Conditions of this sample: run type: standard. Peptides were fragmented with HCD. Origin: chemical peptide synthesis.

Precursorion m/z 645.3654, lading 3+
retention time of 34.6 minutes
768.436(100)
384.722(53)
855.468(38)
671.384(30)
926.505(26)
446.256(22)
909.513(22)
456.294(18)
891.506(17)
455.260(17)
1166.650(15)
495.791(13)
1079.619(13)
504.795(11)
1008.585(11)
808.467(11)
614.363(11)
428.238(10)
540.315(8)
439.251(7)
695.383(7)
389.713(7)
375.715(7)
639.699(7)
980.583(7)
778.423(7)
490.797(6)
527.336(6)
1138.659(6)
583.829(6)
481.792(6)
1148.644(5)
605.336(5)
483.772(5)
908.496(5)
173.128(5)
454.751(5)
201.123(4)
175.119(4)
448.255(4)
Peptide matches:
1. LPRPSSGLTVASPGSAPALR 0.99
Modified residues: none; Formula: C84H144N26O26; Calculated mass: 1933.0745 Da; Neutral mass: 1933.074 Da; Order not shown by the fragments: L1-G7, P17-L19
Peak annotations:
768.436(100) "y8"
384.722(53) "y8²⁺"
855.468(38) "y9"
671.384(30) "y7"
926.505(26) "y10"
446.256(22) "b9-H2O²⁺"
909.513(22) "b9"
456.294(18) "y4"
891.506(17) "b9-H2O"
455.260(17) "b9²⁺"
1166.650(15) "b12"
495.791(13) "b10-H2O²⁺"
1079.619(13) "b11"
504.795(11) "b10²⁺"
1008.585(11) "b10"
808.467(11) "b8"
614.363(11) "y6"
428.238(10) "y9²⁺"
540.315(8) "b11²⁺"
439.251(7) "?"
695.383(7) "b7"
389.713(7) "?"
375.715(7) "y8-H2O²⁺"
639.699(7) "?"
980.583(7) "a10"
778.423(7) "?"
490.797(6) "?"
527.336(6) "y5"
1138.659(6) "a12"
583.829(6) "b12²⁺"
481.792(6) "?"
1148.644(5) "b12-H2O"
605.336(5) "?"
483.772(5) "?"
908.496(5) "y10-H2O"
173.128(5) "int(TV-CO)"
454.751(5) "y10-H2O²⁺"
201.123(4) "int(TV)"
175.119(4) "y1"
448.255(4) "?"